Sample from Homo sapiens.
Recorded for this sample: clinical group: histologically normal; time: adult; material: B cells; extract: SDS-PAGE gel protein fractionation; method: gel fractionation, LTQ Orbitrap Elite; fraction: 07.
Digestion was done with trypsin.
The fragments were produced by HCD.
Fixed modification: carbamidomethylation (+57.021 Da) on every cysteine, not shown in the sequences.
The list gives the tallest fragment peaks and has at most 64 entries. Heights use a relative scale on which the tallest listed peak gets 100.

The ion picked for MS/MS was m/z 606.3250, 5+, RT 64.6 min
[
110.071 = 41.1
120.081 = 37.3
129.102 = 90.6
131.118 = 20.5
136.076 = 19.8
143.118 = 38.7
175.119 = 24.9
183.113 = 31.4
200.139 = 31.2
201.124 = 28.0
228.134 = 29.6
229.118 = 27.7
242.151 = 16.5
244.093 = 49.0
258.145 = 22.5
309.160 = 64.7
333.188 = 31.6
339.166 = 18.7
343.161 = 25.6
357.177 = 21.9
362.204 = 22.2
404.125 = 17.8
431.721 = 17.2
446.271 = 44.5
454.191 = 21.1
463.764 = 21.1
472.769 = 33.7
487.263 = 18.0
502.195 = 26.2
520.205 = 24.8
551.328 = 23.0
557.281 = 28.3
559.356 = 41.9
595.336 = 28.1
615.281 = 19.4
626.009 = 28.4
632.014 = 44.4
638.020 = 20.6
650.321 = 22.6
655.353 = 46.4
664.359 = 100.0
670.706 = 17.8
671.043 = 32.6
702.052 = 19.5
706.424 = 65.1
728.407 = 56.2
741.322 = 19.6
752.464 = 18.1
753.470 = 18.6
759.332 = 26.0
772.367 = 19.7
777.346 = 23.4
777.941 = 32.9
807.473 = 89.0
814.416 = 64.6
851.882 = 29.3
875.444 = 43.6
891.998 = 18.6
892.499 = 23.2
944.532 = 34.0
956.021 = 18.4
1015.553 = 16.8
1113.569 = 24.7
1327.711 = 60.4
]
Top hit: EKM(+15.99)DISGLQVQDIVKPNTAHTFIITGR
Confidence in the match: high
Mods: oxidation on M3
Elemental formula: C132H219N37O42S
Calculated monoisotopic mass: 3026.5859 Da
Share of listed intensity explained: 62%
Bonds covered: 16 of 26
Source protein: FYVE, RhoGEF and PH domain-containing protein 3 (FGD3, Q5JSP0)
Protein's organism: Homo sapiens
Neutral mass: 3026.589 Da
Order not fixed by the main ion series: E1-K2, M3-D4, I5-G7, L8-Q9, D12-I13, P16-A19, T25-G26
Annotation: H immonium 110.071; F immonium 120.081; y1 175.119; int(IS-H2O) 183.113; int(QV-CO) 200.139; int(IS) 201.124; int(QV) 228.134; int(DI) 229.118; int(LQ) 242.151; int(QD) 244.093; b2 258.145; y3 333.188; int(VQD) 343.161; int(QDI) 357.177; int(TFI) 362.204; y4 446.271; y8-H2O++ 463.764; y8++ 472.769; b4-H2O 502.195; b4 520.205; y5 559.356; b5-H2O 615.281; y12-H2O++ 655.353; y12++ 664.359; y18+++ 670.706; y18+++ isotope 671.043; y6 706.424; y13++ 728.407; b7-H2O 759.332; b7 777.346; y14++ 777.941; y7 807.473; y16++ 891.998; y16++ isotope 892.499; y8 944.532; y17++ 956.021; y12 1327.711